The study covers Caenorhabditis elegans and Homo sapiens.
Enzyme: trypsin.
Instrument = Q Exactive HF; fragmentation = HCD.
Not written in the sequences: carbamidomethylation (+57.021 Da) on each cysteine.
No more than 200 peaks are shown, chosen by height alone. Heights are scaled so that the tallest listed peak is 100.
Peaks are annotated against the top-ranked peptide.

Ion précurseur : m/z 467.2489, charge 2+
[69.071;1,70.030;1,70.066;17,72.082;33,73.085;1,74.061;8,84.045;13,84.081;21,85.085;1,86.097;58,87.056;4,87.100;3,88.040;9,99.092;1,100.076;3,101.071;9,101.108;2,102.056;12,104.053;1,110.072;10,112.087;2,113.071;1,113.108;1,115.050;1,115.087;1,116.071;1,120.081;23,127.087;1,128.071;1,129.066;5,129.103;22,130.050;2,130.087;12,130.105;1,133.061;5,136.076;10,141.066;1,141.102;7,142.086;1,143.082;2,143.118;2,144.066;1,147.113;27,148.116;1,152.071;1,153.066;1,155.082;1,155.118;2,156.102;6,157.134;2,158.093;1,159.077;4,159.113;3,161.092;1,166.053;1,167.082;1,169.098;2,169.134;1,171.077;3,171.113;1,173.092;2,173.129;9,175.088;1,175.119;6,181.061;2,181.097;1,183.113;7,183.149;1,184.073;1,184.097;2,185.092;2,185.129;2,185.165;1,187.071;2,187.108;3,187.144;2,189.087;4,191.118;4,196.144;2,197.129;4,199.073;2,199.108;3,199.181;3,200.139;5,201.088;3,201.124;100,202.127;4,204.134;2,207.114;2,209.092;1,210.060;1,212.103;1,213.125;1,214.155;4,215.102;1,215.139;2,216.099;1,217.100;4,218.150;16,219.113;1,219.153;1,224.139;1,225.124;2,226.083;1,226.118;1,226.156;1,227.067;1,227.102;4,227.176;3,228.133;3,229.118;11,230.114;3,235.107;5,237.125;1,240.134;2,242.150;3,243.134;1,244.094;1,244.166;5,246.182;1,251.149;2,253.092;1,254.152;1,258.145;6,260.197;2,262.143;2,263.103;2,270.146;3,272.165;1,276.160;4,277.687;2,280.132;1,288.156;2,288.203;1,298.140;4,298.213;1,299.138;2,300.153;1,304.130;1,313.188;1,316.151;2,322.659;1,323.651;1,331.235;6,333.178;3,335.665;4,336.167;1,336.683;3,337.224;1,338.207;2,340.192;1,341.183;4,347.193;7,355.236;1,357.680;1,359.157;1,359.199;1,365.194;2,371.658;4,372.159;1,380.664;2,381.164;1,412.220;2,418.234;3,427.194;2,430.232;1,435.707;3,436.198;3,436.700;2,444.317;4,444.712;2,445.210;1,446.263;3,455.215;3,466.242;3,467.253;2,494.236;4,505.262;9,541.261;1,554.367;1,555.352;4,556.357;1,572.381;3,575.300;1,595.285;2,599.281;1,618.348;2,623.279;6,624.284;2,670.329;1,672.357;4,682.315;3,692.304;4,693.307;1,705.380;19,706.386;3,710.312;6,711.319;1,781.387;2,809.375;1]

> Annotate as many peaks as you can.
- 147.113: y1+ +K
- 347.193: y3+ +AE
- 418.234: y4+ +A
- 505.262: y5+ +S
- 618.348: y6+ +L
- 705.380: y7+ +S
- 229.118: b2+ +DI
- 316.151: b3+ +S
- 129.103: y1-H2O+
- 130.087: y1-NH3+
- 258.145: y2-H2O+
- 298.140: b3-H2O+
- 88.040: a1+
- 201.124: a2+
- 288.156: a3+
- 467.253: parent++
- 212.103: internal-SAA-H2O
- 230.114: internal-SAA
- 359.157: internal-SAAE
- 84.045: Imm-E-H2O
- 84.081: Imm-K-NH3
- 86.097: Imm-L/I
- 101.108: Imm-K
- 102.056: Imm-E
- 85.085: Imm-K-NH3 M+1
- 87.100: Imm-L/I M+1
- 130.105: y1-H2O+ M+1
- 148.116: y1+ M+1
- 202.127: a2+ M+1
- 706.386: y7+ M+1

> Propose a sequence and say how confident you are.
DISLSAAEK
ID confidence: 0.99

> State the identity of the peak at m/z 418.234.
m/z 418.234 is y4+: the last 4 residues (AAEK), charge 1+.

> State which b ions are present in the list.
b2 and b3.

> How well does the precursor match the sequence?
theoretical_mz=467.2480; error=+1.9 ppm.

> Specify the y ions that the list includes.
y1, y3, y4, y5, y6 and y7.